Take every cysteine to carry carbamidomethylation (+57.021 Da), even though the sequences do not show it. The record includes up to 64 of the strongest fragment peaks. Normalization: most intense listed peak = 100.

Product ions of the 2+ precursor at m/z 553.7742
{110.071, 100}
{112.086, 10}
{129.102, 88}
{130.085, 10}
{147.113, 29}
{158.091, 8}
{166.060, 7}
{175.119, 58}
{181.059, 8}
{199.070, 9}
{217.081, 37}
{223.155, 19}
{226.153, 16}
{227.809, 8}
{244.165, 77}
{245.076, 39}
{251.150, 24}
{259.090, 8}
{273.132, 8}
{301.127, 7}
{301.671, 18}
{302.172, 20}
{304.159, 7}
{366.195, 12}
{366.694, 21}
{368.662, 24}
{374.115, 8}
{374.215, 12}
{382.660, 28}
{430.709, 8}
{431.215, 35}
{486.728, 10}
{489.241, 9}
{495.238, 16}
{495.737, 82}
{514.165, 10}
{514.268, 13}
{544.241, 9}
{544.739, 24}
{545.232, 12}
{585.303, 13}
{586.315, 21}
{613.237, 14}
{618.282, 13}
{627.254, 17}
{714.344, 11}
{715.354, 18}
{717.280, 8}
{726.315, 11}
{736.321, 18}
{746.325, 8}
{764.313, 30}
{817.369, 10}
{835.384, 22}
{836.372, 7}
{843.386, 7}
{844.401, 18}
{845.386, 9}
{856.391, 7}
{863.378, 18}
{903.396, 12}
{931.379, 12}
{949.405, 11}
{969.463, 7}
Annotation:
- y1, 147.113
- y2, 244.165
- y7, 856.391
- b2, 251.150
- b5, 627.254
- b6, 764.313
- b6(2+), 382.660
- b7, 863.378
- y1-H2O, 129.102
- y1-NH3, 130.085
- y2-H2O, 226.153
- a2, 223.155
- a6, 736.321
- a7, 835.384
- imm. H, 110.071
Proposed sequence: HLESCHVPK 0.99
Calculated mass: 1105.5339 Da | Precursor mass error: -0.0 ppm | Species: Mus musculus | Precursor neutral mass: 1105.534 Da | Residues the ladder does not order: H1-L2, E3-C5

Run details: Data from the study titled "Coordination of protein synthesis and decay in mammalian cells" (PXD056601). Sample origin: Mus musculus. The peptides come from proteins digested with trypsin. Instrument: Orbitrap Exploris 480 (fragmentation by HCD).